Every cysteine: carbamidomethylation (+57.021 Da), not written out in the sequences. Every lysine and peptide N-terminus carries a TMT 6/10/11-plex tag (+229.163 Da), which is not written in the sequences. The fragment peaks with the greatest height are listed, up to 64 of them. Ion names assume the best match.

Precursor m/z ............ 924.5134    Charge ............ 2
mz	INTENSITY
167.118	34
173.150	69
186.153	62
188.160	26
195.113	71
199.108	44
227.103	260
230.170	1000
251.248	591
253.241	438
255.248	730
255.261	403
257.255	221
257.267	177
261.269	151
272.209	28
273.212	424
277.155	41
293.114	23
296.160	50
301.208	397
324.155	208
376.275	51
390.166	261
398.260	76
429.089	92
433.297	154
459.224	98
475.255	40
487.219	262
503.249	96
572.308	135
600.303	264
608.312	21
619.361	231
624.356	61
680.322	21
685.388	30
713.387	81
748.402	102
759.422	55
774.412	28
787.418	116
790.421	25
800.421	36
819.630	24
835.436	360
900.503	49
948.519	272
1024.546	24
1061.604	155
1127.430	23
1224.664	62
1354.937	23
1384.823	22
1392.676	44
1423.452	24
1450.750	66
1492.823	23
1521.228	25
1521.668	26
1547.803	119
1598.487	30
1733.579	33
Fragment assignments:
376.275 → y1
433.297 → y2
619.361 → y4
748.402 → y5
835.436 → y6
948.519 → y7
1061.604 → y8
1224.664 → y9
1450.750 → y11
1547.803 → y12
774.412 → y12++
301.208 → b1
398.260 → b2
624.356 → b4
787.418 → b5
900.503 → b6
273.212 → a1
759.422 → a5
324.155 → PPE internal
390.166 → PEY internal
487.219 → PPEY internal
503.249 → PEYI internal
600.303 → PPEYI internal
713.387 → PPEYII internal
230.170 → whole tag
Possible peptides:
  APPEYIISEGEGK (prob. 99%)
Monoisotopic mass: 1847.0082 Da
Bond coverage: 10 of 12
Neutral mass: 1847.012 Da
Order not fixed by the main ion series: P3-E4, G10-E11

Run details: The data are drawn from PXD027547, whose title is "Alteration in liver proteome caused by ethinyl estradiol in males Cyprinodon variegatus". The sample derives from Cyprinodon variegatus. Conditions of this sample: run type: fraction series; material: liver; sex: male; TMT mix: 5 ethinyl estradiol 100 ng/L pools and 5 solvent control (DMSO) pools; time: 7 days exposure. Proteins were digested with trypsin. Instrument for these spectra: LTQ Orbitrap Elite.